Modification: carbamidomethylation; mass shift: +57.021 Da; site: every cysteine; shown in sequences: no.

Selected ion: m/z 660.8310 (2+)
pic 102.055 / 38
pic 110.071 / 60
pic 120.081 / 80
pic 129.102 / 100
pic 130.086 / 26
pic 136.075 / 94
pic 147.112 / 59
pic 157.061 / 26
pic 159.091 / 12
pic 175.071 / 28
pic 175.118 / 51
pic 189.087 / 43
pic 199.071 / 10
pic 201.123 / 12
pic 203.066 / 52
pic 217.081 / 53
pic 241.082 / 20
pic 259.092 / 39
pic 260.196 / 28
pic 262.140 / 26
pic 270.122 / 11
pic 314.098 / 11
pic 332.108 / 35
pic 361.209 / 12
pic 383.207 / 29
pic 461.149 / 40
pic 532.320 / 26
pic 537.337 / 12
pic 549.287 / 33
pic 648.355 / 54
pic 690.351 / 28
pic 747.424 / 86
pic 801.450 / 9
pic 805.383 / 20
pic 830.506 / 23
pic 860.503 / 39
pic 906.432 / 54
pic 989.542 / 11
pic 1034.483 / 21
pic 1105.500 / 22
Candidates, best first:
1. SDEEIVVSTVDK | very strong
PTMs: none
Molecular formula: C55H93N13O24
Calculated mass: 1319.6456 Da
Share of listed intensity explained: 45%
Cleavages seen: 9 of 11
Source protein: SLC2A13 (MEDL_59128, A0A8S3UME0)
Residues: 567-578
Measured neutral mass: 1319.647 Da
Marked peaks: 147.112 = y1 +K | 262.140 = y2 +D | 361.209 = y3 +V | 549.287 = y5 +ST | 648.355 = y6 +V | 747.424 = y7 +V | 860.503 = y8 +I | 989.542 = y9 +E | 203.066 = b2 +SD | 332.108 = b3 +E | 461.149 = b4 +E | 129.102 = y1-H2O | 130.086 = y1-NH3 | 314.098 = b3-H2O | 175.071 = a2 | 102.055 = Imm-E

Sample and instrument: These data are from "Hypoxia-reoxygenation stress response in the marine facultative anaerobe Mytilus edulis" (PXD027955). Species: Mytilus edulis. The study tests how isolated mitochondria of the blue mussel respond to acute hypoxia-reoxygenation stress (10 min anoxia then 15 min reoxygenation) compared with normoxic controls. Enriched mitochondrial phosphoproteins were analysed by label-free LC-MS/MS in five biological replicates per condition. Conditions of this sample: material: digestive gland mitochondria; extract: phosphoprotein enrichment; treatment: hypoxia-reoxygenation (10 min anoxia, 15 min reoxygenation). Proteolytic enzyme: trypsin. The peptides were measured on Q Exactive.